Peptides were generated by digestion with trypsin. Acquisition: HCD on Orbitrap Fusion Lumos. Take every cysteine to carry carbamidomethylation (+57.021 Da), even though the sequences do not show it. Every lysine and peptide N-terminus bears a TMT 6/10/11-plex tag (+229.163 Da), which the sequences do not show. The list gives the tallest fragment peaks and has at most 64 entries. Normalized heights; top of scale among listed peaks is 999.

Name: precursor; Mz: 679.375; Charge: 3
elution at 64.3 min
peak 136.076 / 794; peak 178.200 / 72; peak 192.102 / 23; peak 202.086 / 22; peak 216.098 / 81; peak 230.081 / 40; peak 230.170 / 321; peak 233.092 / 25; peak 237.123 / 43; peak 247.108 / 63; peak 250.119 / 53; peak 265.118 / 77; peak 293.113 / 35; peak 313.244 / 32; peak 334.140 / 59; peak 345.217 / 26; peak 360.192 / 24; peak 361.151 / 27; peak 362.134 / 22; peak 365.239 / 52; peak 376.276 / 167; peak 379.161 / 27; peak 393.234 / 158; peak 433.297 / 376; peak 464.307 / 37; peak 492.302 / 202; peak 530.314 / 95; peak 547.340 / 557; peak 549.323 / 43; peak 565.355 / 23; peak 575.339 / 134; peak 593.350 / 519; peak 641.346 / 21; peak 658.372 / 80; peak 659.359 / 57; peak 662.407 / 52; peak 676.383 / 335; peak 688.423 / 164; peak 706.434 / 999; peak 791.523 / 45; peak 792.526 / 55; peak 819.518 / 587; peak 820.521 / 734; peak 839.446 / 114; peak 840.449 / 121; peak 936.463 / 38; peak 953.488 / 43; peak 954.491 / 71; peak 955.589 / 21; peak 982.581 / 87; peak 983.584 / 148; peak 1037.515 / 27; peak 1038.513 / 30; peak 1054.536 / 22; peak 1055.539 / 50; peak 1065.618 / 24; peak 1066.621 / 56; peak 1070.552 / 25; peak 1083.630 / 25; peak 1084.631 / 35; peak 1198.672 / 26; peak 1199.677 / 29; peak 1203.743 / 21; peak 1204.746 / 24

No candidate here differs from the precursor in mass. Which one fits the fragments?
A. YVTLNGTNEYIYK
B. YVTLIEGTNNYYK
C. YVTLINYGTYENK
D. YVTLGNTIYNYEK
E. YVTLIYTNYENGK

Select E (YVTLIYTNYENGK). For the b and y ions, the match counts are 5 for A, 6 for B, 6 for C, 5 for D and 14 for E.

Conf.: 99%
Peak identities: 136.076: immonium Y, 216.098: TN internal, 230.170: intact tag, 237.123: YT-CO internal, 247.108: YT-H2O internal, 265.118: YT internal, 293.113: YE internal, 361.151: YTN-H2O internal, 365.239: a1, 376.276: y1, 379.161: YTN internal, 393.234: b1, 433.297: y2, 464.307: a2, 492.302: b2, 530.314: y3-NH3, 547.340: y3, 565.355: a3, 575.339: b3-H2O, 593.350: b3, 658.372: y4-H2O, 659.359: y4-NH3, 676.383: y4, 688.423: b4-H2O, 706.434: b4, 791.523: a5, 819.518: b5, 839.446: y5, 840.449: y5 iso1, 936.463: y6-NH3, 953.488: y6, 982.581: b6, 1037.515: y7-NH3, 1038.513: y7-NH3 iso1, 1054.536: y7, 1065.618: b7-H2O, 1083.630: b7